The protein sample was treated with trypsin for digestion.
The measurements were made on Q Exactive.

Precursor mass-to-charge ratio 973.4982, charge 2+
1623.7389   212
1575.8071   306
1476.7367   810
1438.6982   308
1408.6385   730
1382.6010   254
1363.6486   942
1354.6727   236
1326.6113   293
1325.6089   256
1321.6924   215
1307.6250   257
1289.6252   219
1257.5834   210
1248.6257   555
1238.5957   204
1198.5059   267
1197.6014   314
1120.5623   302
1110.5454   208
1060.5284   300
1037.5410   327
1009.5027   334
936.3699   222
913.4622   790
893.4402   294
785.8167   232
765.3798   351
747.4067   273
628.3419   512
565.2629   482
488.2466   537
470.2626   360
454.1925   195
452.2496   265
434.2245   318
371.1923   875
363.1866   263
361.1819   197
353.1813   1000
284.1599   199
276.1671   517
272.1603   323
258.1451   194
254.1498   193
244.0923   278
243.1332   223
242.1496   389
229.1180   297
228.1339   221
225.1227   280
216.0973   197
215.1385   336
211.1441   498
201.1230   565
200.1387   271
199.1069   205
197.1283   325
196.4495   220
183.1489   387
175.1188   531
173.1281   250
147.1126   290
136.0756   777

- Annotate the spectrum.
  147.1126 y1
215.1385 a2
225.1227 b2-18
243.1332 b2
244.0923 int. DGA
258.1451 y2-18
353.1813 b3-18
363.1866 y3
371.1923 b3
434.2245 y4
452.2496 b4-18
470.2626 b4
565.2629 y5
765.3798 y7
893.4402 y8
1120.5623 y10
1248.6257 y12
1363.6486 y13
1476.7367 y14
1575.8071 y15

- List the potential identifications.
  ELQVLDGANIQSIMASEK (secure)

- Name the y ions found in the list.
  y1, y3, y4, y5, y7, y8, y10, y12, y13, y14 and y15.